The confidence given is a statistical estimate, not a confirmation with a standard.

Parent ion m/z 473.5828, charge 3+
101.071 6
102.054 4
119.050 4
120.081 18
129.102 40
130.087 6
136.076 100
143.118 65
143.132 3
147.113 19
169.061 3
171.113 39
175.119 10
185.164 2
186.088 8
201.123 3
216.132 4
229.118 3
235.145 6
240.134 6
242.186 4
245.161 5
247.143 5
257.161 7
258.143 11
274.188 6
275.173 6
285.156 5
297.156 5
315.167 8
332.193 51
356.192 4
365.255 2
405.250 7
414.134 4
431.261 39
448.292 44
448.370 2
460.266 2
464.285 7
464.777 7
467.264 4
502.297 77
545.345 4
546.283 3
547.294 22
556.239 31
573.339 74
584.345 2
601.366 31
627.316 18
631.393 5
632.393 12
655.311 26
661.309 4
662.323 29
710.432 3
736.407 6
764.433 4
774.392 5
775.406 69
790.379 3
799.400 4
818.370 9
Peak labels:
m/z 147.113: y1
m/z 275.173: y2
m/z 332.193: y3
m/z 431.261: y4
m/z 216.132: y4++
m/z 502.297: y5
m/z 601.366: y6
m/z 764.433: y7
m/z 242.186: b2
m/z 405.250: b3
m/z 556.239: b4
m/z 655.311: b5
m/z 818.370: b6
m/z 129.102: y1-H2O
m/z 130.087: y1-NH3
m/z 257.161: y2-H2O
m/z 258.143: y2-NH3
m/z 315.167: y3-NH3
m/z 584.345: y6-NH3
m/z 627.316: a5
m/z 790.379: a6
m/z 143.118: internal VA-CO
m/z 171.113: internal VA
m/z 186.088: internal GQ
m/z 285.156: internal VGQ
m/z 356.192: internal AVGQ
m/z 414.134: internal YC[Trioxidation]V
m/z 101.071: Q immonium
m/z 136.076: Y immonium
First choice: KLYC[Trioxidation]VYVAVGQK (90%)
Calculated mass: 1417.7275 Da
Share of listed intensity explained: 62%
Backbone bonds with an ion: 10 of 11
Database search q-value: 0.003
From protein: ATP synthase subunit alpha, mitochondrial (ATP1, P07251)
Position in protein: 235-246
Neutral mass: 1417.727 Da

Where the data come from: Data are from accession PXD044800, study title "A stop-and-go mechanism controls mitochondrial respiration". The sample analysed here came from Saccharomyces cerevisiae. Sample details: material: mitochondria. Protease for the digest: trypsin. Data acquired on Orbitrap Exploris 480.